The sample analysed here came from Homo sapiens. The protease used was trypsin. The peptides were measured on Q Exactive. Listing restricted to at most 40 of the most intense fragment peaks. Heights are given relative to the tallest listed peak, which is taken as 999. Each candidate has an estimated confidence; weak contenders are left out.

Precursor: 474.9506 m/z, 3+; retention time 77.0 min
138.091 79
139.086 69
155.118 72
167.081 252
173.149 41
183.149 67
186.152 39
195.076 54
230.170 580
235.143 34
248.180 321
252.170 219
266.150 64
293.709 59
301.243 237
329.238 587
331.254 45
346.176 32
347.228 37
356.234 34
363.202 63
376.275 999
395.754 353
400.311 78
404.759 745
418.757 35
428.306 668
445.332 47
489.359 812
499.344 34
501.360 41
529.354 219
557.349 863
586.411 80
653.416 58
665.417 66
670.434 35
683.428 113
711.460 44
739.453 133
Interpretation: [+229.1629]-VVELS[+79.9663]PLK[+229.1629]
Match probability: 99%
Elemental formula: C57[13C]8H114N11[15N]2O19P; Calculated mass: 1421.8301 Da; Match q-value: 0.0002; Protein: Histone-lysine N-methyltransferase, H3 lysine-79 specific (DOT1L, Q8TEK3); Protein positions: 293-300; Organism: Homo sapiens; Order not shown by the fragments: none
Peak annotations: 230.170 tag ion, 293.709 y3²⁺, 301.243 a1, 329.238 b1, 376.275 y1, 400.311 a2, 428.306 b2, 489.359 y2, 529.354 a3, 557.349 b3, 586.411 y3, 670.434 b4, 739.453 b5-H3PO4